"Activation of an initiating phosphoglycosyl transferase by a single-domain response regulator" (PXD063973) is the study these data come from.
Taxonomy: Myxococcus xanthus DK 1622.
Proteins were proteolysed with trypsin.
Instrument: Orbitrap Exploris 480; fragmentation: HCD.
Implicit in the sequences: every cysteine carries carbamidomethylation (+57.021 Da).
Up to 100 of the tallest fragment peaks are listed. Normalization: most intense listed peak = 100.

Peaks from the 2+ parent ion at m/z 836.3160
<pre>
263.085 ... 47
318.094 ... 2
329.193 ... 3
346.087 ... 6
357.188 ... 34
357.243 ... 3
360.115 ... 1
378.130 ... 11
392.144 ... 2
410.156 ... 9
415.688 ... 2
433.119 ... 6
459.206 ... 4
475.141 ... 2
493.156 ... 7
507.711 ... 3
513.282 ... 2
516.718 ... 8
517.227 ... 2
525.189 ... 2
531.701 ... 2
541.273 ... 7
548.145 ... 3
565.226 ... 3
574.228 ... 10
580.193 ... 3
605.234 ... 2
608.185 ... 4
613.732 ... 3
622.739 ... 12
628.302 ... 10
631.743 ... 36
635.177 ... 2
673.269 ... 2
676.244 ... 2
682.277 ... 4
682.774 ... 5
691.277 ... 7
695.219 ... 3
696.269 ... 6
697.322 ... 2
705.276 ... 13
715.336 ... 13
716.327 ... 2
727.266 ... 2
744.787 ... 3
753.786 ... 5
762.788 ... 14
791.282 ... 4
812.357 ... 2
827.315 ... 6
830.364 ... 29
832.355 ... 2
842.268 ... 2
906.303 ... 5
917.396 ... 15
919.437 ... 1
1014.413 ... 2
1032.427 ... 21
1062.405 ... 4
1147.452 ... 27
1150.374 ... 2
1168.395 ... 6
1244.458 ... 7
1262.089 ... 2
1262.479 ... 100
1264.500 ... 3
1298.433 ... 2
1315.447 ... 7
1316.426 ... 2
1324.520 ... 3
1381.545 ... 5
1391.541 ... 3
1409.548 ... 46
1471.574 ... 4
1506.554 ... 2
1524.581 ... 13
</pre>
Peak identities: 263.085 [y2+ +DE], 410.156 [y3+ +F], 525.189 [y4+ +D], 842.268 [y7+ +SDD], 1315.447 [y12+], 357.188 [b3+ +AER], 541.273 [b5+ +PS], 628.302 [b6+ +S], 715.336 [b7+ +S], 830.364 [b8+ +D], 415.688 [b8++], 917.396 [b9+ +S], 459.206 [b9++], 1032.427 [b10+ +D], 516.718 [b10++], 1147.452 [b11+ +D], 574.228 [b11++], 1262.479 [b12+ +D], 631.743 [b12++], 1409.548 [b13+ +F], 705.276 [b13++], 1524.581 [b14+ +D], 762.788 [b14++], 392.144 [y3-H2O+], 727.266 [y13-H2O++], 697.322 [b7-H2O+], 812.357 [b8-H2O+], 1014.413 [b10-H2O+], 507.711 [b10-H2O++], 565.226 [b11-H2O++], 1244.458 [b12-H2O+], 622.739 [b12-H2O++], 1391.541 [b13-H2O+], 696.269 [b13-H2O++], 1506.554 [b14-H2O+], 753.786 [b14-H2O++], 329.193 [a3+], 513.282 [a5+], 1381.545 [a13+], 827.315 [precursor-H2O++], 318.094 [DSD internal], 346.087 [DDD internal], 378.130 [DDF internal], 433.119 [DSDD internal], 493.156 [DDDF internal]
Leading candidate: AERPSSSDSDDDFDE
Est. probability: 0.99
Competing matches: none
Mods: none
Formula: C65H94N18O34
Theoretical neutral mass: 1670.6180 Da
Precursor error: -0.3 ppm
Intensity explained: 86%
Cleavages seen: 11 of 14
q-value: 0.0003
Protein: Adventurous gliding motility protein AgmX (agmX, Q1D2V2)
Position in protein: 536-550